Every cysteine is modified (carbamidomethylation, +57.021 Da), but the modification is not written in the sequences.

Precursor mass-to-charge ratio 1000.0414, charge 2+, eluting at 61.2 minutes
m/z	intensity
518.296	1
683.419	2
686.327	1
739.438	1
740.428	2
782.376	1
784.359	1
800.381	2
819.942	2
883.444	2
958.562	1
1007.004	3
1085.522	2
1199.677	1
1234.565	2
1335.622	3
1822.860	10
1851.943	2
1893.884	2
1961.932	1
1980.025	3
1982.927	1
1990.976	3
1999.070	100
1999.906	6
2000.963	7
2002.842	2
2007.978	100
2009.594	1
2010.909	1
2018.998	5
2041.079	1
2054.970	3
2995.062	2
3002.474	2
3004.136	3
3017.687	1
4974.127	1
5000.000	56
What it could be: {"KQIEQLGEDNIEQLITK": "60%", "something else": "40%"}
Neutral mass: 1998.068 Da
Matched peaks:
y_8	958.562
b_6	740.428
prec	1999.070

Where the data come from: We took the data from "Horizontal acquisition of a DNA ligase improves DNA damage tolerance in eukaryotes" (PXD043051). Species of origin: Adineta vaga. The sample: material: whole animal soluble protein extract. Proteins were proteolysed with trypsin. Analysis was carried out on timsTOF Pro.